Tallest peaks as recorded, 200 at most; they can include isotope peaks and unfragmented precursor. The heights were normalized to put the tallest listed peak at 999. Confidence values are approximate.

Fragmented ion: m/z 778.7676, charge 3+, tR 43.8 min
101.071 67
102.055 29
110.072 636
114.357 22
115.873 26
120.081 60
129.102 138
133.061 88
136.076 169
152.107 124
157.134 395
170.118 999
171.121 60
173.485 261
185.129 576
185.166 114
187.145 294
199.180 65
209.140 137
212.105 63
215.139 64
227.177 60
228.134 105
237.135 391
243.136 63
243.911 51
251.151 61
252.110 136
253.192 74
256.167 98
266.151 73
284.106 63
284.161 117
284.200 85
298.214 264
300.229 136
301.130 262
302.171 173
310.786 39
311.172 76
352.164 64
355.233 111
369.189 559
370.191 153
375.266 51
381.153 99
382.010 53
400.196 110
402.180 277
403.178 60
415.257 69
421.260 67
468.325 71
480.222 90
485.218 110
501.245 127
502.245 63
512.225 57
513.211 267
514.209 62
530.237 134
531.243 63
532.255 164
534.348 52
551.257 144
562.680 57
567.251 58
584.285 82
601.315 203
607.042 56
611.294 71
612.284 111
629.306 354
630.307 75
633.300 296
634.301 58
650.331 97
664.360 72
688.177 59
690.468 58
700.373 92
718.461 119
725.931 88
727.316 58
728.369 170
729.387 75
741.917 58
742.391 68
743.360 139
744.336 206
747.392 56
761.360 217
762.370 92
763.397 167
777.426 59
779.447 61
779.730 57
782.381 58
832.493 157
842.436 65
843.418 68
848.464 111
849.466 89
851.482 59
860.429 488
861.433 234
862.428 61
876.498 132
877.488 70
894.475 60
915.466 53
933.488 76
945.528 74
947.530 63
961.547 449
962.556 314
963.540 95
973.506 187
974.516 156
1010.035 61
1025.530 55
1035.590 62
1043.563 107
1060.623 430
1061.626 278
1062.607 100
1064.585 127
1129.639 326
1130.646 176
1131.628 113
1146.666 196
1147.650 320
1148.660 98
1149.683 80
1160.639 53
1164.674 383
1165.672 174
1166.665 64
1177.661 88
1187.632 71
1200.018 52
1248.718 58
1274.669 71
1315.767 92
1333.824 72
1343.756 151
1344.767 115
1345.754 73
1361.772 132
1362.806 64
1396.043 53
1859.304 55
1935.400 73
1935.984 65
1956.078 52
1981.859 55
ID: LAILGIHNEVSK[hydroxyisobutyryl]IVQTYHVN (very likely)
Mods: hydroxyisobutyrylation on K12
Mass error: +2.8 ppm
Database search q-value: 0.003
From protein: Alpha-actinin-1 (Actn1, Q7TPR4)
Peptide ends: one end was not made by the enzyme
Order taken from the database: L1-A2, L4-G5, I6-H7, H18-V19
Annotated peaks:
101.071,imm(Q)
102.055,imm(E)
110.072,imm(H)
133.061,y1
136.076,imm(Y)
157.134,a2
185.129,b2
199.180,internal IL-CO
209.140,internal HV-CO
227.177,internal IL
228.134,internal VQ
237.135,internal HV
251.151,internal IH
252.110,internal HN
284.161,internal SK[hydroxyisobutyryl]-H2O
284.200,internal ILG
298.214,b3
301.130,internal YH
302.171,internal SK[hydroxyisobutyryl]
352.164,y3-NH3
355.233,internal AILG
369.189,y3
370.191,y3 M+1
381.153,internal HNE
400.196,internal YHV
402.180,internal TYH
415.257,internal SK[hydroxyisobutyryl]I
421.260,internal LGIH
468.325,b5
480.222,internal HNEV
501.245,internal TYHV
502.245,internal TYHV M+1
530.237,internal QTYH
531.243,internal QTYH M+1
532.255,y4
633.300,y5
634.301,y5 M+1
690.468,a7
718.461,b7
743.360,y6-H2O
744.336,y6-NH3
761.360,y6
832.493,b8
860.429,y7
861.433,y7 M+1
862.428,y7 M+2
961.547,b9
962.556,b9 M+1
973.506,y8
974.516,y8 M+1
1010.035,y17-H2O 2+
1043.563,b18-NH3 2+
1060.623,b10
1061.626,b10 M+1
1129.639,b11-H2O
1130.646,b11-H2O M+1
1147.650,b11
1148.660,b11 M+1
1187.632,y9
1274.669,y10
1343.756,b12-H2O
1344.767,b12-H2O M+1
1361.772,b12

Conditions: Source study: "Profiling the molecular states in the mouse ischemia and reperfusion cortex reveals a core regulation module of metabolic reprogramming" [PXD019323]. The sample was obtained from Mus musculus. Protein digestion was performed with trypsin. Mass spectrometer Q Exactive Plus, fragmentation HCD.